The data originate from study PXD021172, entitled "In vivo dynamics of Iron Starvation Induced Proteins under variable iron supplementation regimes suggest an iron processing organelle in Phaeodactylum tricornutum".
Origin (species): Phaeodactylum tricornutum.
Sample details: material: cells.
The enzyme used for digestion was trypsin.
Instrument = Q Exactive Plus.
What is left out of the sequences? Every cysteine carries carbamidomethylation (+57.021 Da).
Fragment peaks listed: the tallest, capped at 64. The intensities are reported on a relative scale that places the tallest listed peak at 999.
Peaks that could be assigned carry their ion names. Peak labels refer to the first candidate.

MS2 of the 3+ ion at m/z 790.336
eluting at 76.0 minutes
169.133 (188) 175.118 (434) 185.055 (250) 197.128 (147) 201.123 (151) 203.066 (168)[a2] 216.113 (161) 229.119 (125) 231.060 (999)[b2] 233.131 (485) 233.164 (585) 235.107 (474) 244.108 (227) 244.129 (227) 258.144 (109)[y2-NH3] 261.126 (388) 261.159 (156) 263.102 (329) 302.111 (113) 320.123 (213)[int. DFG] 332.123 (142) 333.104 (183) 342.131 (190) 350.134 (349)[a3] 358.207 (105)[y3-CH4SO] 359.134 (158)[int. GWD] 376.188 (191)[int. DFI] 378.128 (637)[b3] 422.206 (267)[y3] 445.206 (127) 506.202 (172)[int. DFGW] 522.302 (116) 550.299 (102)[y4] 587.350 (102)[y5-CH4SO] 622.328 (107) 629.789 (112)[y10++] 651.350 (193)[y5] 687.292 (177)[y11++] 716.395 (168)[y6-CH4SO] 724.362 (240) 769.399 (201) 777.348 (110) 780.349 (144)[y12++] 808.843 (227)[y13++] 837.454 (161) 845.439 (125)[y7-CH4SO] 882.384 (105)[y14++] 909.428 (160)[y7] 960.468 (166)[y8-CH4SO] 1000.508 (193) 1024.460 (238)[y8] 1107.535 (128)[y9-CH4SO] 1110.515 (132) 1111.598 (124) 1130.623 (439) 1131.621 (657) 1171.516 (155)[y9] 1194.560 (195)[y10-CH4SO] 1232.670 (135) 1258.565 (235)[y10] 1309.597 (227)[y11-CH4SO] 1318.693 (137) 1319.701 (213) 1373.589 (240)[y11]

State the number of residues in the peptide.
Its length is 19 residues.

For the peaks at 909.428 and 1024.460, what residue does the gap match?
The gap is 115.032, which matches aspartate (D), residue mass 115.027.

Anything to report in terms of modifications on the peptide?
Yes, list deamidation on N1 and oxidation on M17.

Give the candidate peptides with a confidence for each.
#1 N(deam)DFIDFGWDSFDEETKM(ox)QK	0.95

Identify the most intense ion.
The peak at m/z 231.060 is assigned to b2, which represents the first 2 residues (ND), charge 1+.

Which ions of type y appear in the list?
y3, y4, y5, y7, y8, y9, y10, y11, y12, y13 and y14.

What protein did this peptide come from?
Fucoxanthin-chlorophyll a-c binding protein E, chloroplastic (FCPE, Q41093), residues 148 to 166 (not unique: other genes encoding it, 1).